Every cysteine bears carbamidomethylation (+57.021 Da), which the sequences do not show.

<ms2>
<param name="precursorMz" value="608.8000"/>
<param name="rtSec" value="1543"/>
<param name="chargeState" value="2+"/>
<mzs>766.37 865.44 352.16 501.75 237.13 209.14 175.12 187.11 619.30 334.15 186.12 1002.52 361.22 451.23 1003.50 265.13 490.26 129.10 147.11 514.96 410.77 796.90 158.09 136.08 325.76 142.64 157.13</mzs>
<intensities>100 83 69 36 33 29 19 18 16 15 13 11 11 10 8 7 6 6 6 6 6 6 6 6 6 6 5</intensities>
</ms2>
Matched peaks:
158.09 y1-NH3
175.12 y1
187.11 a2
209.14 int(VH-CO)
237.13 int(VH)
334.15 b3-H2O
352.16 b3
361.22 y3
451.23 b4
490.26 y4
501.75 y8++
619.30 y5
766.37 y6
865.44 y7
Top candidate: DVHVFEESVR
Estimated confidence: 99%
Lower-ranked matches: nothing close
Modified residues: none; Chemical formula: C53H81N15O18; Theoretical neutral mass: 1215.5884 Da; Precursor mass error: -2.4 ppm; Backbone bonds with an ion: 7 of 9; Neutral mass: 1215.585 Da; Residues whose order the peaks leave open: D1-V2, S8-V9

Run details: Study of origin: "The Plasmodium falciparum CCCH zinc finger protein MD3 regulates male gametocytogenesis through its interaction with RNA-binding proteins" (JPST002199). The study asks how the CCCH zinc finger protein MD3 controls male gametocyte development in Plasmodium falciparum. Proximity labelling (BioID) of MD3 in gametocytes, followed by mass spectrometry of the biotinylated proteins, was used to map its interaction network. The peptides result from digestion with trypsin. Dissociation method: HCD.